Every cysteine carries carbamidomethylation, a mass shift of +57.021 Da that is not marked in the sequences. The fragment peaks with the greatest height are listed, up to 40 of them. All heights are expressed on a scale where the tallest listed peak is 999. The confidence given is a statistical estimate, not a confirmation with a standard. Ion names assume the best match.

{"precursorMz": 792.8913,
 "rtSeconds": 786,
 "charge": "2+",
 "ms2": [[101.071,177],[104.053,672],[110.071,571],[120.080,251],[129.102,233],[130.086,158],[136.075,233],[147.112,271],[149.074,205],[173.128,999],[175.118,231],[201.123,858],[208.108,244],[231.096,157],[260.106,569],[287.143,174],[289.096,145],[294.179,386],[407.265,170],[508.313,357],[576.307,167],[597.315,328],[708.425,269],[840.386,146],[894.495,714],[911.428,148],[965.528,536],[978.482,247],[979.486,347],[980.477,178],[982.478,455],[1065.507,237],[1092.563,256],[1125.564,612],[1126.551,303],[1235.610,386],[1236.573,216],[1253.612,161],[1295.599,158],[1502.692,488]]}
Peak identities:
147.112	y1 +K
294.179	y2 +F
407.265	y3 +L
508.313	y4 +T
708.425	y6 +SI
894.495	y8 +GE
965.528	y9 +A
1125.564	y10 +C
1253.612	y11 +Q
201.123	b2 +SL
129.102	y1-H2O
130.086	y1-NH3
1235.610	y11-H2O
1236.573	y11-NH3
173.128	a2
260.106	int(MQ)
289.096	int(QC)
101.071	imm. Q
104.053	imm. M
120.080	imm. F
What it could be:
- SLMQCAGESITLFK (prob. 0.99)
Calculated monoisotopic mass: 1583.7688 Da
Precursor mass error: -0.4 ppm
Bond coverage: 10 of 13
Neutral mass: 1583.768 Da
Residues the ladder does not order: S1-L2, G7-E8, S9-I10

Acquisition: The proteins had been digested by trypsin. Measured on Orbitrap Fusion Lumos.